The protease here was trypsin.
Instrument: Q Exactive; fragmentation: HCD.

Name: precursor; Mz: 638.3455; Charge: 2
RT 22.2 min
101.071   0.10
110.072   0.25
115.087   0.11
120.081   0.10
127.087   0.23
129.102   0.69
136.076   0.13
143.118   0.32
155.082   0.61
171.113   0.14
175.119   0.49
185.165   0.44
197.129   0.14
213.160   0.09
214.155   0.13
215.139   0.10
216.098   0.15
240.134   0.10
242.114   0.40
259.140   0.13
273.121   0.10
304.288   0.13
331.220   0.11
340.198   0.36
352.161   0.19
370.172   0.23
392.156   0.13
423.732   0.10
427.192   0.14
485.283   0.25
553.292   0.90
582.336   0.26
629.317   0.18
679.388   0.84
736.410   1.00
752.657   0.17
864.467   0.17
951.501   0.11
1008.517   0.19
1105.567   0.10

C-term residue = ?
That is arginine (R).

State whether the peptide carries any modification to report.
The answer is no.

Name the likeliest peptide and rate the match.
AVPGSQGPPPNVR, 0.99

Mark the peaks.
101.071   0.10 [Q immonium]
110.072   0.25 [unassigned]
115.087   0.11 [unassigned]
120.081   0.10 [unassigned]
127.087   0.23 [int(PG-CO)]
129.102   0.69 [unassigned]
136.076   0.13 [unassigned]
143.118   0.32 [a2]
155.082   0.61 [int(PG)]
171.113   0.14 [b2]
175.119   0.49 [y1]
185.165   0.44 [unassigned]
197.129   0.14 [int(VP)]
213.160   0.09 [unassigned]
214.155   0.13 [unassigned]
215.139   0.10 [unassigned]
216.098   0.15 [int(SQ)]
240.134   0.10 [unassigned]
242.114   0.40 [int(PGS)]
259.140   0.13 [unassigned]
273.121   0.10 [int(GSQ)]
304.288   0.13 [unassigned]
331.220   0.11 [unassigned]
340.198   0.36 [y6 2+]
352.161   0.19 [unassigned]
370.172   0.23 [int(PGSQ)]
392.156   0.13 [unassigned]
423.732   0.10 [unassigned]
427.192   0.14 [int(PGSQG)]
485.283   0.25 [y4]
553.292   0.90 [y11 2+]
582.336   0.26 [y5]
629.317   0.18 [unassigned]
679.388   0.84 [y6]
736.410   1.00 [y7]
752.657   0.17 [unassigned]
864.467   0.17 [y8]
951.501   0.11 [y9]
1008.517   0.19 [y10]
1105.567   0.10 [y11]